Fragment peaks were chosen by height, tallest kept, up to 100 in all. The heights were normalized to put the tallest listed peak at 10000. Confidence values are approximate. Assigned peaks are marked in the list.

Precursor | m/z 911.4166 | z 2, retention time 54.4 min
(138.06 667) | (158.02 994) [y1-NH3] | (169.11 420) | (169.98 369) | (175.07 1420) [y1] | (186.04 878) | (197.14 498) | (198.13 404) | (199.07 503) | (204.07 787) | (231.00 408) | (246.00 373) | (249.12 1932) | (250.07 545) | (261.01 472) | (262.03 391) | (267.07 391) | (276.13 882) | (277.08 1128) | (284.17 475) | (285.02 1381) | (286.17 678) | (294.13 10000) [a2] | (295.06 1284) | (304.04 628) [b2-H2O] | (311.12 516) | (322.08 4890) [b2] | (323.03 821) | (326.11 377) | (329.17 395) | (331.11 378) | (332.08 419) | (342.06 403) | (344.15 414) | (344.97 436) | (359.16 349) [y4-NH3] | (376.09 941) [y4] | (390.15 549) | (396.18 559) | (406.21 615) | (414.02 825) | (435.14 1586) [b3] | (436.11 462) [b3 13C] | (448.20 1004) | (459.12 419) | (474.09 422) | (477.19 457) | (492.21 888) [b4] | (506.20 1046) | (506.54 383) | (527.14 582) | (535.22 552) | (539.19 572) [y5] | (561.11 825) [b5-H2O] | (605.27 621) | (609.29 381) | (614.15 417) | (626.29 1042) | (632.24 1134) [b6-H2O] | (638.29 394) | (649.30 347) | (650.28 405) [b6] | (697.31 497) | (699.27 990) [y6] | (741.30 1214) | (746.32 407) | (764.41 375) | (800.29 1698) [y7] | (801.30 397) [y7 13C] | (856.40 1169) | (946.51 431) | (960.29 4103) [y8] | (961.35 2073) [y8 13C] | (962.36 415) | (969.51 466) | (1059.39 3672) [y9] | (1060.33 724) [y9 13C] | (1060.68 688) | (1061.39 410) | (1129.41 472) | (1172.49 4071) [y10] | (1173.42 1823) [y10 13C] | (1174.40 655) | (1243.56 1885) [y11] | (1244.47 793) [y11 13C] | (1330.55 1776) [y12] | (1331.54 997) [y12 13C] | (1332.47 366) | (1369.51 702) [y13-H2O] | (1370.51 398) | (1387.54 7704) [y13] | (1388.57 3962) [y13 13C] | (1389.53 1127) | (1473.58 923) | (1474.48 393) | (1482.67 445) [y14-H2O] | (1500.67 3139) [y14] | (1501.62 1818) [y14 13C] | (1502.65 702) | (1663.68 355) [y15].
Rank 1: (cam)-TYLGSALVC(cam)TC(cam)YGGSR
How sure: more likely than not, 80%
Observed mass: 1820.819 Da

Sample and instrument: Digest: trypsin. The data were collected using HCD fragmentation. Expect fragment mass errors of up to 0.5 m/z.